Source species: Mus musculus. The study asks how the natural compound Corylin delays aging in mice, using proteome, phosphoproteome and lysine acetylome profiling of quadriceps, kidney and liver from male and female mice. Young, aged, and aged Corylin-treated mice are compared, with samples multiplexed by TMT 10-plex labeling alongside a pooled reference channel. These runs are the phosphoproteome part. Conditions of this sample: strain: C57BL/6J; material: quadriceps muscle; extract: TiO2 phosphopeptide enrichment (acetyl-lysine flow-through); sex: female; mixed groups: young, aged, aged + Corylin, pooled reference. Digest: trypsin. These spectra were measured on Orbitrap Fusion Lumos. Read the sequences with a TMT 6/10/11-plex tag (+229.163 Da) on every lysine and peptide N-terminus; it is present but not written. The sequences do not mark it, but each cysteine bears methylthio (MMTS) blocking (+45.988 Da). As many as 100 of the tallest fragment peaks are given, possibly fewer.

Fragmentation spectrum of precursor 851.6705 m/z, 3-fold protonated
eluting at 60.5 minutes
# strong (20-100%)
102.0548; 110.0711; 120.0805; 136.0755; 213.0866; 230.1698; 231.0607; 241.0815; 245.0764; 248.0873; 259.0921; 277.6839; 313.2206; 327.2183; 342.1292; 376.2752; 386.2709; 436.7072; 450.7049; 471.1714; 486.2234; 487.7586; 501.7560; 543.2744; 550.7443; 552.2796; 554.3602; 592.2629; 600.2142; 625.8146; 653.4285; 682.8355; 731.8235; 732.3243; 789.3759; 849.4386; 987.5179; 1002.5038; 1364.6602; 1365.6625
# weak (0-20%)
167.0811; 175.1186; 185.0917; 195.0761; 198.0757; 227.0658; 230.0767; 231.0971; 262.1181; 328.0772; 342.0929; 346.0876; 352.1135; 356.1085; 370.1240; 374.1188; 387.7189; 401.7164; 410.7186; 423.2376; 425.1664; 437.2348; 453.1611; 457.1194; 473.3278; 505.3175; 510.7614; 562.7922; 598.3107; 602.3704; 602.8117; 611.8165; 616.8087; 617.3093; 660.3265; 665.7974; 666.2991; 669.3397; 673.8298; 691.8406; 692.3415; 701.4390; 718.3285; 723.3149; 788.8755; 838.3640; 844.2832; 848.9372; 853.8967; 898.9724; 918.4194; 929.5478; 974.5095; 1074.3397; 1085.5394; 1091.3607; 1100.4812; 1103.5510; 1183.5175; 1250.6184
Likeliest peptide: RVS(+79.97)VCAETFNPDEEEEDND
Assignment confidence: 0.99
Modifications: phosphorylation on S3; Formula: C97[13C]4H155N25[15N]O45PS2; Calculated monoisotopic mass: 2551.9923 Da; From protein: cAMP-dependent protein kinase type II-alpha regulatory subunit (Prkar2a, P12367); Taxon: Mus musculus; Precursor neutral mass: 2551.990 Da; Specificity: one end was not made by the enzyme
Peak assignments: 592.2629 b8-H2O++ | 682.8355 b10-H3PO4++ | 342.1292 internal PDE | 732.3243 b10++ isotope | 120.0805 imm F | 230.1698 intact tag | 501.7560 b7-H3PO4++ | 550.7443 b7++ | 731.8235 b10++ | 552.2796 b8-H3PO4++ | 471.1714 internal PDEE | 327.2183 b4-H3PO4++ | 277.6839 b3-H3PO4++ | 102.0548 imm E | 789.3759 b12-H3PO4++ isotope | 1365.6625 b10-H3PO4 isotope | 1364.6602 b10-H3PO4 | 554.3602 b3-H3PO4 | 231.0607 y2-NH3 | 450.7049 b5++ | 1002.5038 b7-H3PO4 | 653.4285 b4-H3PO4 | 600.2142 internal PDEEE | 248.0873 y2 | 625.8146 b9-H3PO4++ | 386.2709 b1 | 486.2234 b6++ | 788.8755 b12-H3PO4++ | 230.0767 y2-H2O | 346.0876 y3-NH3 | 356.1085 internal DEE-H2O | 437.2348 b6-H3PO4++ | 374.1188 internal DEE | 1103.5510 b8-H3PO4 | 666.2991 b9-H2O++ isotope | 401.7164 b5-H3PO4++ | 665.7974 b9-H2O++ | 1183.5175 b8-H2O | 723.3149 b10-NH3++ | 1091.3607 y9 | 1074.3397 y9-NH3 | 1100.4812 b7 | 1250.6184 b9-H3PO4